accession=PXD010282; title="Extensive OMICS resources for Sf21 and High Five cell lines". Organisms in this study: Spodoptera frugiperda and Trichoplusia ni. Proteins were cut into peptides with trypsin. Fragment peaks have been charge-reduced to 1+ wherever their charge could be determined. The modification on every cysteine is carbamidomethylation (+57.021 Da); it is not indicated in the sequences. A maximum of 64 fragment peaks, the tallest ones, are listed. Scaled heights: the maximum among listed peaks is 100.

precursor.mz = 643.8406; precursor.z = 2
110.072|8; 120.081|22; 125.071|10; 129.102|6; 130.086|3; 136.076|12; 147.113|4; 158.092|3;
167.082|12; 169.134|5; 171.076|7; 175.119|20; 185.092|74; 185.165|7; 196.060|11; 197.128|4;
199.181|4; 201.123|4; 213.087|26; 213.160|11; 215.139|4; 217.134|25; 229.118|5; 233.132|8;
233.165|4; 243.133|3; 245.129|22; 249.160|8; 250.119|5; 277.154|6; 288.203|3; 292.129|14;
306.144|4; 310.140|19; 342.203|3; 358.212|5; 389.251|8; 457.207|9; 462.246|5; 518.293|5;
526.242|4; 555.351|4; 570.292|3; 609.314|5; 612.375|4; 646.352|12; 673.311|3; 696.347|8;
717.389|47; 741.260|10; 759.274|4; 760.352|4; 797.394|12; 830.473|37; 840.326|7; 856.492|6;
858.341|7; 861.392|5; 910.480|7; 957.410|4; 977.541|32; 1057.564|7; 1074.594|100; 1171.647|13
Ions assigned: 175.12 (y1), 288.20 (y2), 389.25 (y3), 518.29 (y4), 646.35 (y5), 717.39 (y6), 830.47 (y7), 977.54 (y8), 1074.59 (y9), 1171.65 (y10), 213.09 (b2), 310.14 (b3), 457.21 (b4), 570.29 (b5), 158.09 (y1-17), 1057.56 (y9-17), 292.13 (b3-18), 185.09 (a2), 197.13 (internal TL-18), 215.14 (internal TL), 217.13 (internal PF-28), 245.13 (internal PF), 358.21 (internal PFI), 120.08 (imm F)
Call: DPPFIAQETLR, firm, 99%
Modified residues: none
Formula: C58H91N15O18
Calculated mass: 1285.6667 Da
Intensity explained: 67%
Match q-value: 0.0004
Observed mass: 1285.667 Da